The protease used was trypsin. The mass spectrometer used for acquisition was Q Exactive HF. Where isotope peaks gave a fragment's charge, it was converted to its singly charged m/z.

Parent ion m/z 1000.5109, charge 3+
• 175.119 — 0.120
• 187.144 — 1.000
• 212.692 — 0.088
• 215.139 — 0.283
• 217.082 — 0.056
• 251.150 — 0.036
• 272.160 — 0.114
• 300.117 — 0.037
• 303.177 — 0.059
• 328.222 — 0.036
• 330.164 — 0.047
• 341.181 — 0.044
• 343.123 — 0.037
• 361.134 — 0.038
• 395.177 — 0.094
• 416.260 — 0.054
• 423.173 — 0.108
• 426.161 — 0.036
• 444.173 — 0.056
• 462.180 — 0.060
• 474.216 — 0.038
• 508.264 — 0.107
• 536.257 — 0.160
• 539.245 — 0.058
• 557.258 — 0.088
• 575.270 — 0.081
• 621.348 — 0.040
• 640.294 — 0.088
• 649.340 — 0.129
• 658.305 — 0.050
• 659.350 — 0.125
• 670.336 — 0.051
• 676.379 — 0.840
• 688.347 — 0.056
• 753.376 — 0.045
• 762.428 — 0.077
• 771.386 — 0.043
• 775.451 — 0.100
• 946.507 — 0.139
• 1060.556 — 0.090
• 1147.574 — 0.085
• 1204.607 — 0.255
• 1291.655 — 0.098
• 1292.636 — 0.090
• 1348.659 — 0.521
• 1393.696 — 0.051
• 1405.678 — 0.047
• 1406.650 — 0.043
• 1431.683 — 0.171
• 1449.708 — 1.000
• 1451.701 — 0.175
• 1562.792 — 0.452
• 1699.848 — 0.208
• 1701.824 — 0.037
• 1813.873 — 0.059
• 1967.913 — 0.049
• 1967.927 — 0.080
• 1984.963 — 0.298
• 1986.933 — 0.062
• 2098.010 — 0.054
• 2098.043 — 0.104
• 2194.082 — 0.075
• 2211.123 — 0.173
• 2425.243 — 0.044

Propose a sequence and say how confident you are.
TLGSTDTILIGNNHITGSGSNGNVPYLQR [confident, 99%]

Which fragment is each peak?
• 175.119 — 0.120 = y1
• 187.144 — 1.000 = a2
• 212.692 — 0.088 = ?
• 215.139 — 0.283 = b2
• 217.082 — 0.056 = int(TD)
• 251.150 — 0.036 = int(HI)
• 272.160 — 0.114 = b3
• 300.117 — 0.037 = ?
• 303.177 — 0.059 = y2
• 328.222 — 0.036 = int(TIL)
• 330.164 — 0.047 = int(DTI)
• 341.181 — 0.044 = b4-H2O
• 343.123 — 0.037 = ?
• 361.134 — 0.038 = int(GSTD)
• 395.177 — 0.094 = ?
• 416.260 — 0.054 = y3
• 423.173 — 0.108 = int(GNNH)
• 426.161 — 0.036 = ?
• 444.173 — 0.056 = ?
• 462.180 — 0.060 = ?
• 474.216 — 0.038 = ?
• 508.264 — 0.107 = ?
• 536.257 — 0.160 = ?
• 539.245 — 0.058 = ?
• 557.258 — 0.088 = b6-H2O
• 575.270 — 0.081 = b6
• 621.348 — 0.040 = ?
• 640.294 — 0.088 = ?
• 649.340 — 0.129 = ?
• 658.305 — 0.050 = b7-H2O
• 659.350 — 0.125 = y5-NH3
• 670.336 — 0.051 = ?
• 676.379 — 0.840 = y5
• 688.347 — 0.056 = ?
• 753.376 — 0.045 = ?
• 762.428 — 0.077 = ?
• 771.386 — 0.043 = b8-H2O
• 775.451 — 0.100 = y6
• 946.507 — 0.139 = y8
• 1060.556 — 0.090 = y9
• 1147.574 — 0.085 = y10
• 1204.607 — 0.255 = y11
• 1291.655 — 0.098 = y12
• 1292.636 — 0.090 = b26²⁺
• 1348.659 — 0.521 = y13
• 1393.696 — 0.051 = ?
• 1405.678 — 0.047 = ?
• 1406.650 — 0.043 = ?
• 1431.683 — 0.171 = y14-H2O
• 1449.708 — 1.000 = y14
• 1451.701 — 0.175 = ?
• 1562.792 — 0.452 = y15
• 1699.848 — 0.208 = y16
• 1701.824 — 0.037 = ?
• 1813.873 — 0.059 = y17
• 1967.913 — 0.049 = ?
• 1967.927 — 0.080 = y19-NH3
• 1984.963 — 0.298 = y19
• 1986.933 — 0.062 = ?
• 2098.010 — 0.054 = ?
• 2098.043 — 0.104 = y20
• 2194.082 — 0.075 = y21-NH3
• 2211.123 — 0.173 = y21
• 2425.243 — 0.044 = y23